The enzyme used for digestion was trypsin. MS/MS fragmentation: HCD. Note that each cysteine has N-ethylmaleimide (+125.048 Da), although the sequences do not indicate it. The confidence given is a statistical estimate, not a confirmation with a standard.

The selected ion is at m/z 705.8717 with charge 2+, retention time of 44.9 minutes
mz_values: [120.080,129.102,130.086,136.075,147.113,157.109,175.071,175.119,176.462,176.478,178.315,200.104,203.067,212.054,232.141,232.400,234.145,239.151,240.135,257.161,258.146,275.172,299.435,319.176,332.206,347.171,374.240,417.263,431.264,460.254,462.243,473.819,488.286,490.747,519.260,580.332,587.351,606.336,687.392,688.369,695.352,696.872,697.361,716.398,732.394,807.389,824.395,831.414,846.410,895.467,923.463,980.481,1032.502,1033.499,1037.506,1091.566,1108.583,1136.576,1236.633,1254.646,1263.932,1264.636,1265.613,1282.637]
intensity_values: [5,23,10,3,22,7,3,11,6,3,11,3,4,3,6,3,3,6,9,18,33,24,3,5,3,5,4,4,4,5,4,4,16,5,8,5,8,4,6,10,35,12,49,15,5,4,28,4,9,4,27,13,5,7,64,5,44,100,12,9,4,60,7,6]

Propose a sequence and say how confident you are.
  RFLYDEVGGVQK: 99%

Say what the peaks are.
1136.576 = b10+, 1037.506 = b9+, 1264.636 = b11+, 697.361 = p-NH3++, 1108.583 = a10+, 695.352 = b5+, 258.146 = y2-NH3+, 824.395 = b6+, 923.463 = b7+, 275.172 = y2+, 129.102 = y1-H2O+, 147.113 = y1+, 257.161 = y2-H2O+, 488.286 = y5+, 716.398 = y7+, 980.481 = b8+, 696.872 = p-H2O++, 1236.633 = y11-H2O+, 130.086 = y1-NH3+, 1254.646 = y11+, 519.260 = b9++, 587.351 = y6+, 580.332 = b4+, 490.747 = b8++, 120.080 = imm(F), 831.414 = y8+, 895.467 = a7+, 431.264 = y4+, 417.263 = b3+, 462.243 = b7++, 374.240 = y3+, 136.075 = imm(Y)

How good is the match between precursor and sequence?
Theoretical m/z = 705.8724, thus error = -1.0 ppm.

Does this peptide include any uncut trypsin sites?
1 left uncut: after R1.

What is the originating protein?
Ubiquitin carboxyl-terminal hydrolase (FGENESH: predicted gene_4.117, A0A0K3CD58, Rhodotorula toruloides), residues 841 to 852; it is shared, with other genes numbering 2.

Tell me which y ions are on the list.
y1, y2, y3, y4, y5, y6, y7, y8 and y11.